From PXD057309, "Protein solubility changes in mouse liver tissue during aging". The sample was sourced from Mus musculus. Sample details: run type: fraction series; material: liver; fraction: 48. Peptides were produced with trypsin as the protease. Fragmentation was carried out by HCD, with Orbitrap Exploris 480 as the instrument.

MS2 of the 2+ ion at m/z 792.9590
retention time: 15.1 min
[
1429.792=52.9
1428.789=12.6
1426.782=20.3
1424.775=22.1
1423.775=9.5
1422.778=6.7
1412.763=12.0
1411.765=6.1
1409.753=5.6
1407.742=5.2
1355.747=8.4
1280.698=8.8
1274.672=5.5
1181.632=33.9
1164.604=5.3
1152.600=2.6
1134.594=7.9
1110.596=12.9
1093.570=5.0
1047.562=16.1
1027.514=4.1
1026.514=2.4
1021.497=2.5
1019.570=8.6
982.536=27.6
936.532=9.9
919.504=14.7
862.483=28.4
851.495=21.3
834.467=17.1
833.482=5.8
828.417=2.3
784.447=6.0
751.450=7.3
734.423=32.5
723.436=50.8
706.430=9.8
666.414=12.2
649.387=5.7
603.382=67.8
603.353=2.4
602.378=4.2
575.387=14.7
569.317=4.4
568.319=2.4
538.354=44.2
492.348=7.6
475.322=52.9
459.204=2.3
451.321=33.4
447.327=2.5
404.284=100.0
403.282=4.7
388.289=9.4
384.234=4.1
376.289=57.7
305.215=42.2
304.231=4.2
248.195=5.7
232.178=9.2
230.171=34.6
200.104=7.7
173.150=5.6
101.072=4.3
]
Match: [+304.2071]-VAQMQGQSK[+304.2071] (confidence 99%)
Theoretical neutral mass: 1583.8951 Da; Precursor error: +5.3 ppm; Share of listed intensity explained: 71%; From protein: Cytochrome P450 7B1 (Cyp7b1, Q60991)
Assignments:
[
1429.792=52.9 [unassigned]
1428.789=12.6 [unassigned]
1426.782=20.3 [unassigned]
1424.775=22.1 [unassigned]
1423.775=9.5 [unassigned]
1422.778=6.7 [unassigned]
1412.763=12.0 [unassigned]
1411.765=6.1 [unassigned]
1409.753=5.6 [unassigned]
1407.742=5.2 [unassigned]
1355.747=8.4 [unassigned]
1280.698=8.8 [unassigned]
1274.672=5.5 [unassigned]
1181.632=33.9 [y(8)]
1164.604=5.3 [y(8)-NH3]
1152.600=2.6 [unassigned]
1134.594=7.9 [b(8)]
1110.596=12.9 [y(7)]
1093.570=5.0 [y(7)-NH3]
1047.562=16.1 [b(7)]
1027.514=4.1 [unassigned]
1026.514=2.4 [unassigned]
1021.497=2.5 [unassigned]
1019.570=8.6 [a(7)]
982.536=27.6 [y(6)]
936.532=9.9 [unassigned]
919.504=14.7 [b(6)]
862.483=28.4 [b(5)]
851.495=21.3 [y(5)]
834.467=17.1 [y(5)-NH3]
833.482=5.8 [y(5)-H2O]
828.417=2.3 [unassigned]
784.447=6.0 [precursor-NH3^2]
751.450=7.3 [unassigned]
734.423=32.5 [b(4)]
723.436=50.8 [y(4)]
706.430=9.8 [a(4)]
666.414=12.2 [y(3)]
649.387=5.7 [y(3)-NH3]
603.382=67.8 [b(3)]
603.353=2.4 [unassigned]
602.378=4.2 [unassigned]
575.387=14.7 [a(3)]
569.317=4.4 [unassigned]
568.319=2.4 [unassigned]
538.354=44.2 [y(2)]
492.348=7.6 [unassigned]
475.322=52.9 [b(2)]
459.204=2.3 [internal AQMQ]
451.321=33.4 [y(1)]
447.327=2.5 [a(2)]
404.284=100.0 [b(1)]
403.282=4.7 [unassigned]
388.289=9.4 [unassigned]
384.234=4.1 [unassigned]
376.289=57.7 [a(1)]
305.215=42.2 [intact tag]
304.231=4.2 [unassigned]
248.195=5.7 [unassigned]
232.178=9.2 [unassigned]
230.171=34.6 [unassigned]
200.104=7.7 [internal AQ]
173.150=5.6 [unassigned]
101.072=4.3 [imm(Q)]
]